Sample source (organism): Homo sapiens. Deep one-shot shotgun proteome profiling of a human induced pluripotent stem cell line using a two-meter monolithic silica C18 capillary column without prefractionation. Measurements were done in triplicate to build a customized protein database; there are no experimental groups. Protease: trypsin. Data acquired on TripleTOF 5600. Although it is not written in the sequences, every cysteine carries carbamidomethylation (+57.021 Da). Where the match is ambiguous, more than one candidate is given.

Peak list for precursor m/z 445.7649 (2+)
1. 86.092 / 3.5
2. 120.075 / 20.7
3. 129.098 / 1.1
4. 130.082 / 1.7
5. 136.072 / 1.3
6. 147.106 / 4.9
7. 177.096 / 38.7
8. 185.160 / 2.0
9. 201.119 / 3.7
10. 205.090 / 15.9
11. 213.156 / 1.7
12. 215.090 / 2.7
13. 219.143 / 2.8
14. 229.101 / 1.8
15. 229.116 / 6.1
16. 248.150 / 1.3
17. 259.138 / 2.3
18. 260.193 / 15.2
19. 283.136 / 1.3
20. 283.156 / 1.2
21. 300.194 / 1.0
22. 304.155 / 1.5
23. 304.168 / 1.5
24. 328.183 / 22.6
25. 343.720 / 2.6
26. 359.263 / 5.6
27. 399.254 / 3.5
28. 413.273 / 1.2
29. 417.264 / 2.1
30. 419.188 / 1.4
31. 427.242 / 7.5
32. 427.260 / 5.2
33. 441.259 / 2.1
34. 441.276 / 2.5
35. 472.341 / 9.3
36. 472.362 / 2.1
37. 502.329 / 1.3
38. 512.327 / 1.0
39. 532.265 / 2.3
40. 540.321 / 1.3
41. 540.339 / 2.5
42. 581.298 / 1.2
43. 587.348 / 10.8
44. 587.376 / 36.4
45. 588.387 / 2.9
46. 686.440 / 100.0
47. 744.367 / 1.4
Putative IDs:
  GFVDLVIK | almost certain
Formula: C43H71N9O11; Precursor mass error: -13.5 ppm; Share of listed intensity explained: 57%; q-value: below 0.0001; From protein: NADH-cytochrome b5 reductase 3 (CYB5R3, P00387); Organism: Homo sapiens; Observed mass: 889.515 Da; Residues whose order the peaks leave open: I7-K8
Marked peaks: 686.440 = y6; 587.376 = y5; 328.183 = internal VDL; 260.193 = y2; 472.341 = y4; 229.116 = internal DL; 359.263 = y3; 343.720 = y6(2+); 532.265 = b5; 417.264 = y7(2+); 304.168 = b3; 419.188 = b4